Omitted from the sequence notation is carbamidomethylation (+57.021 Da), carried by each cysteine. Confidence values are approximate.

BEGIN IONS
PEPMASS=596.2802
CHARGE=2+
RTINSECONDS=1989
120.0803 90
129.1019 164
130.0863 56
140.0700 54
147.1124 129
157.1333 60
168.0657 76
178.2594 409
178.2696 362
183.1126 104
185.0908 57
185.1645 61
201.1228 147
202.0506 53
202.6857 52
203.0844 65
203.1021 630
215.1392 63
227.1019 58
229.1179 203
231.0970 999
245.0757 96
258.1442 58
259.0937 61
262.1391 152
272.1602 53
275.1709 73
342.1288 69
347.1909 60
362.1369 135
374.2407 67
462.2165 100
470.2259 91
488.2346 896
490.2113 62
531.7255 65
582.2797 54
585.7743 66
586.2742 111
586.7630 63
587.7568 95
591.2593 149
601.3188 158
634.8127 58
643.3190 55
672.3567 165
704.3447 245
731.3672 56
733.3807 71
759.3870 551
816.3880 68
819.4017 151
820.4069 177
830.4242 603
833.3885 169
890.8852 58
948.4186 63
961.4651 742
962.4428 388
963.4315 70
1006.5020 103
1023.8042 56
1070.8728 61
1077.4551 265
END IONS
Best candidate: TEMASALPEN[Deamidated]K (0.99)
PTMs: deamidation on N10; Chemical formula: C49H82N12O20S; Intensity explained: 54%; Cleavages seen: 8 of 10; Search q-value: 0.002; Measured neutral mass: 1190.546 Da; Order taken from the database: T1-E2, P8-E9
Explained peaks: 129.10 y_1-H2O | 130.09 y_1-NH3 | 147.11 y_1 | 203.08 MA internal | 203.10 a_2 | 227.10 PE internal | 231.10 b_2 | 245.08 EN[Deamidated] internal | 262.14 y_2 | 272.16 SAL internal | 342.13 PEN[Deamidated] internal | 362.14 b_3 | 470.23 y_4-H2O | 488.23 y_4 | 601.32 y_5 | 672.36 y_6 | 759.39 y_7 | 830.42 y_8 | 961.47 y_9

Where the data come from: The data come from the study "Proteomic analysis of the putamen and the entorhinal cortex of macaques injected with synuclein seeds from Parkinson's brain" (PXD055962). Experimental condition: organism: Papio (baboon). Peptides were generated by digestion with trypsin. The measurements used Orbitrap Fusion Lumos as the mass spectrometer and HCD for fragmentation.